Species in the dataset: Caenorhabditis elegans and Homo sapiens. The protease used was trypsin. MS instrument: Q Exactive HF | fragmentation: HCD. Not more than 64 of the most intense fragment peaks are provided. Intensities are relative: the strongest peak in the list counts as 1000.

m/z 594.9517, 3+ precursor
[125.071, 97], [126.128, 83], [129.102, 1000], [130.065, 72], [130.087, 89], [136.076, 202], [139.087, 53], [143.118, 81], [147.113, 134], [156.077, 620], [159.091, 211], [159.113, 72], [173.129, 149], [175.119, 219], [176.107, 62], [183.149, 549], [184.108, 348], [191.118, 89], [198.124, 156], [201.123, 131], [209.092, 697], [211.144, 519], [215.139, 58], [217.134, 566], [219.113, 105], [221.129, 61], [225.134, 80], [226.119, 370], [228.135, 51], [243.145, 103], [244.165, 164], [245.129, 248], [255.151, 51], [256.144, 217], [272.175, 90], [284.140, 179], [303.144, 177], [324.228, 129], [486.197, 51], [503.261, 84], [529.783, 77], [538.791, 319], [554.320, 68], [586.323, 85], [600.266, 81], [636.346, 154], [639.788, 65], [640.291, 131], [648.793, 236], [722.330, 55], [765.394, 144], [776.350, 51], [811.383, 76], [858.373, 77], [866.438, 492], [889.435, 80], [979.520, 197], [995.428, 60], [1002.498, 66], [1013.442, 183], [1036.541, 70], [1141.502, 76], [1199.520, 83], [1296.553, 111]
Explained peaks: 156.077 (y1 +H), 303.144 (y2 +F), 503.261 (y4 +SL), 811.383 (y7 +GNH), 1013.442 (y9 +SD), 1199.520 (y10 +W), 600.266 (y10++), 648.793 (y11++ +P), 722.330 (y12++ +F), 243.145 (b2 +NK), 995.428 (y9-H2O), 639.788 (y11-H2O++), 225.134 (b2-H2O), 226.119 (b2-NH3), 486.197 (int(PWSD)), 159.091 (immonium W)
Top candidate: NKPFPWSDGNHSLFH [99%]
Modified residues: none; Monoisotopic mass: 1781.8274 Da; Matched intensity: 22%; Neutral mass: 1781.833 Da; Peptide ends: one end was not made by the enzyme